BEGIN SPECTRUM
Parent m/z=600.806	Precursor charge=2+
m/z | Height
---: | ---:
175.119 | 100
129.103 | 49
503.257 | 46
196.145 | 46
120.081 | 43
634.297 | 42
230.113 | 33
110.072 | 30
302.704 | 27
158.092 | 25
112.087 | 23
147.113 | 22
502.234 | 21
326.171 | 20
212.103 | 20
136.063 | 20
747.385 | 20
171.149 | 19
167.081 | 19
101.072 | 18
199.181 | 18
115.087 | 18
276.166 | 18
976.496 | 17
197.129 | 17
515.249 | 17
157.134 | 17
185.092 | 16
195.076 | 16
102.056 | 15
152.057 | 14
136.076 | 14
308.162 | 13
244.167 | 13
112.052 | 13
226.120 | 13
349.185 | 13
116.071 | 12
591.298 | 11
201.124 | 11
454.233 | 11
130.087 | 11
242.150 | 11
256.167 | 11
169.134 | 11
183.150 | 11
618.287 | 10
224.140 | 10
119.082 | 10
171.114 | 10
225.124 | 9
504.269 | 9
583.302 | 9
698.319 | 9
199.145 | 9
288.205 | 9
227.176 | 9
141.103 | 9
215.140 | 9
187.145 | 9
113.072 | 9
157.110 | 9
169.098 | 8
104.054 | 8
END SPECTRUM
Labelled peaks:
  175.119 y1 +R
  503.257 y5
  634.297 y6 +M
  747.385 y7 +L
  976.496 y9 +TQ
  225.124 b2 +[-17.0265]-QI
  326.171 b3 +T
  454.233 b4 +Q
  157.110 y1-18
  158.092 y1-17
  308.162 b3-18
  197.129 a2
  101.072 imm. Q
  104.054 imm. M
  112.087 imm. R-17
Proposed peptide: [-17.0265]-QITQLMGGVDR
Match probability: 0.99
Other candidates: nothing close
Mods: cyclisation to pyroglutamate on the N-terminus
Elemental formula: C50H85N15O17S
Theoretical neutral mass: 1199.5969 Da
Intensity explained: 32%
Backbone bonds with an ion: 6 of 10
Protein match: 2,3-bisphosphoglycerate-independent phosphoglycerate mutase (emp-6, Q7S5B2)
Protein positions: 268-278
Protein's organism: Neurospora crassa
Observed mass: 1199.597 Da
Order taken from the database: Q1-I2, G7-D10

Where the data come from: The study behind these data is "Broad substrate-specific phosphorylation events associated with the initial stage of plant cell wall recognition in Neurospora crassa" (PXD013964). The biological material was derived from Neurospora crassa. Conditions of this sample: strain: FGSC 2489; genotype: wild type; medium: Vogel's salts, pre-grown on 2% sucrose; treatment: glucomannodextrins; dose: 2 mM; time: 2 minute; extract: IMAC phosphopeptide enrichment. The digesting enzyme was trypsin. Tandem mass spectra were obtained on Q Exactive.